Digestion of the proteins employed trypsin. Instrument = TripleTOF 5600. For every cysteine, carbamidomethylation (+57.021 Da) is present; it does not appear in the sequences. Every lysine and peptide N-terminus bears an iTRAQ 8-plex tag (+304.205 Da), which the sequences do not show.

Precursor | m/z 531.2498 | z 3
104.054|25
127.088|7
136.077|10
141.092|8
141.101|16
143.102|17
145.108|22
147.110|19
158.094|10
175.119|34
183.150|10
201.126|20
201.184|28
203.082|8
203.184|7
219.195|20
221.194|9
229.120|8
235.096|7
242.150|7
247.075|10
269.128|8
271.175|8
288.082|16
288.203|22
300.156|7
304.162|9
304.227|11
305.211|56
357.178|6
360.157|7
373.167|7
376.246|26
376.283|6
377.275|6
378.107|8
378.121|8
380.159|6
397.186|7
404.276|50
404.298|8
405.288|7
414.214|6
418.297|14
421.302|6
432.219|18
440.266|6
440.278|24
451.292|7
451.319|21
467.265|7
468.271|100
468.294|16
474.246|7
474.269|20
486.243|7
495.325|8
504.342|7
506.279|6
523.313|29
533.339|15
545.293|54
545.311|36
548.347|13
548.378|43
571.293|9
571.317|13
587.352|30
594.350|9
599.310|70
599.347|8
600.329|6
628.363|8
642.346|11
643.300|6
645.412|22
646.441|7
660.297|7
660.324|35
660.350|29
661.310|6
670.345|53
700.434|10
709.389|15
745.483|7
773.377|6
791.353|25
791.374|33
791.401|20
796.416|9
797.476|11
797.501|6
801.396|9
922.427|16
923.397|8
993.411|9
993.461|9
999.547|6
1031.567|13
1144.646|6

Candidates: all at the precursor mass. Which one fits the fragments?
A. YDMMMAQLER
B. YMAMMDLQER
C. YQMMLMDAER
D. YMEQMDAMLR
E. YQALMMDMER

Option B, YMAMMDLQER. Matched b and y ions per candidate: 4 for A, 12 for B, 3 for C, 5 for D and 3 for E.

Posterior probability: 0.99
Annotation: 104.054 imm M | 136.077 imm Y | 158.094 y1-NH3 | 175.119 y1 | 304.162 y2 | 305.211 cleaved tag | 357.178 internal-DLQ | 360.157 internal-MDL | 414.214 y3-H2O | 432.219 y3 | 440.278 a1 | 468.271 b1 | 545.311 y4 | 571.317 a2 | 599.310 b2 | 642.346 a3 | 643.300 y5-NH3 | 660.324 y5 | 670.345 b3 | 791.374 y6 | 801.396 b4 | 922.427 y7 | 993.461 y8
Probable co-eluting peptide: AFADSPIIGEIR (3+, m/z 531.63): 288.203 y2 | 474.269 y4 | 587.352 y5 | 700.434 y6 | 709.389 b4 | 796.416 b5 | 999.547 y9